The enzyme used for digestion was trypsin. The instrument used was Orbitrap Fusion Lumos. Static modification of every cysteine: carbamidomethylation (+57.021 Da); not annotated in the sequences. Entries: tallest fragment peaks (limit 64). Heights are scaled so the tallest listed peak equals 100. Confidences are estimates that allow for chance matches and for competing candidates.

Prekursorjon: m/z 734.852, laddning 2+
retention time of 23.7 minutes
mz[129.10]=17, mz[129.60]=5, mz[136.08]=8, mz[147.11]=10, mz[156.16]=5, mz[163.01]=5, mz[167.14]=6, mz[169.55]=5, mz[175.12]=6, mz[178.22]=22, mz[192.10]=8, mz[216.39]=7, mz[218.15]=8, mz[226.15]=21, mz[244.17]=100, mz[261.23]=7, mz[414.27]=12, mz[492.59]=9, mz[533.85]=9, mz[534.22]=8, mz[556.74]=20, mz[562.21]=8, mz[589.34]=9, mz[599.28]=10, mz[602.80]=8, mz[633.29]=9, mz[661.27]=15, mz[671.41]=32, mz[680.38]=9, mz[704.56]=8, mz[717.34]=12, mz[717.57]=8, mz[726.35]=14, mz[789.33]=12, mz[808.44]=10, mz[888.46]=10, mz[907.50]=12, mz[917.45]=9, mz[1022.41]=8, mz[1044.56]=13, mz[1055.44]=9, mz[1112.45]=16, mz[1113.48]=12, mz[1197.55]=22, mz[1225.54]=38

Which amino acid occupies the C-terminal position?
K, lysine.

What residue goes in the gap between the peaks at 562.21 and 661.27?
Observed 99.06, residue mass 99.07, matched to valine (V).

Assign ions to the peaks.
y1-H2O 129.10; imm. Y 136.08; y1 147.11; y2-H2O 226.15; y2 244.17; y4 414.27; b9++ 556.74; b4 562.21; y10++ 602.80; b5 661.27; y6 680.38; parent-NH3++ 726.35; b6 789.33; y7 808.44; y8 907.50; y9 1044.56; b8 1055.44; b9 1112.45; a10 1197.55; b10 1225.54

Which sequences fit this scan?
1) YTCHVQHEGLPK, probability 0.99

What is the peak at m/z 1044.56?
The ion at m/z 1044.56 is y9, corresponding to the last 9 residues (HVQHEGLPK), charge 1+.

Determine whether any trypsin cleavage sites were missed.
It has none.